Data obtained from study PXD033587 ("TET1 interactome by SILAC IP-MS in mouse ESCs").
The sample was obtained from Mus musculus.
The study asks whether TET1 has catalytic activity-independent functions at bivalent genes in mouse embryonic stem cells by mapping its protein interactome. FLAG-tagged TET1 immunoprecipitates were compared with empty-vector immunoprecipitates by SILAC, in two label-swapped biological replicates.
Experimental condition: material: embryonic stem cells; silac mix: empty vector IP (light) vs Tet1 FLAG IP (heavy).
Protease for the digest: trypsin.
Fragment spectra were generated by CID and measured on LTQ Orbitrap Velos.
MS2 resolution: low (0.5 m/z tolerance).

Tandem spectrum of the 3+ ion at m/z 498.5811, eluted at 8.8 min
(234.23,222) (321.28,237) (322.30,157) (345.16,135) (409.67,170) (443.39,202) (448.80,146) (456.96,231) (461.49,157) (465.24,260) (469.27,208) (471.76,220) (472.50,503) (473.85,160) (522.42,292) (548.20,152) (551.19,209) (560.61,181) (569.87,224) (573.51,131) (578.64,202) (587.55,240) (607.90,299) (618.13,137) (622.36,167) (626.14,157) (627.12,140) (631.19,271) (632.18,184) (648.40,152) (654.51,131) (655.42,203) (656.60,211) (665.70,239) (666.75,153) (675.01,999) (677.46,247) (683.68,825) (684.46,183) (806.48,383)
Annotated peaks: 234.23 = y2+; 321.28 = y3+; 677.46 = y6+; 806.48 = y7+; 472.50 = y8++; 683.68 = y11++; 473.85 = b7++; 587.55 = b9++; 631.19 = b10++
Plausible peptides: {"KNNH(+57.02)HEENISSK": "tentative, 55%", "(+57.02)-KNNHHEENISSK": "doubtful, 10%", "KNNHH(+57.02)EENISSK": "doubtful, 5%"}
Measured neutral mass: 1492.721 Da